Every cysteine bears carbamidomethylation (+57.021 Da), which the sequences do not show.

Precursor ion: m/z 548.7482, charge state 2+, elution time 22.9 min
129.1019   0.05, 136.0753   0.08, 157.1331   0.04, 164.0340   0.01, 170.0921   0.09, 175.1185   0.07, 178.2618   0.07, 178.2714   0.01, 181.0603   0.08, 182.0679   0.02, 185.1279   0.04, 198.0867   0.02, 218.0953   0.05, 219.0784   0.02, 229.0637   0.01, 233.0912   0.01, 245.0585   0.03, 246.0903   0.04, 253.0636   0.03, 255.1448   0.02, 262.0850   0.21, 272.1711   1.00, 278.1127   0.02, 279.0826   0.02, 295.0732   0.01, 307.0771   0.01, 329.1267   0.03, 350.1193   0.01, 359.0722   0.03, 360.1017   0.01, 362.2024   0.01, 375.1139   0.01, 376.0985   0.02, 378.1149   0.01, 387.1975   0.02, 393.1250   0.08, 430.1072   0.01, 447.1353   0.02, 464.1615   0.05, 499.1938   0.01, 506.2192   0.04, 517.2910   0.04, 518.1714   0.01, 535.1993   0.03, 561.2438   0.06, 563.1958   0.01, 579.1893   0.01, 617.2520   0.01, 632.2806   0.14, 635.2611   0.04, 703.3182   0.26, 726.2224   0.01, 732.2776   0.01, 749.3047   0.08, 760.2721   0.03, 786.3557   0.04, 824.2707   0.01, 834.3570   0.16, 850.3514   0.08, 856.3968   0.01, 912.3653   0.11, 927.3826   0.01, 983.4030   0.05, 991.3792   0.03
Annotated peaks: {"y1 +R": 175.1185, "y4 +SED": 506.2192, "y5 +E": 635.2611, "y6 +N": 749.3047, "y7 +Y": 912.3653, "y8 +A": 983.4030, "b2 +LA": 185.1279, "y5-H2O": 617.2520, "y6-NH3": 732.2776, "a2": 157.1331, "imm. Y": 136.0753}
Peptide call: LAYNESEDR
Conf.: very high, 99%
Also possible: none close
PTMs: none
Mass error: -1.3 ppm
Bond coverage: 6 of 8
Order not fixed by the main ion series: S6-D8

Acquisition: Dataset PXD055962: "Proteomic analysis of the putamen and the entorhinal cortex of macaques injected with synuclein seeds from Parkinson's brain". Experimental condition: organism: Papio (baboon). Proteins were subjected to digestion with trypsin. Note that the data were acquired on Orbitrap Fusion Lumos with HCD fragmentation.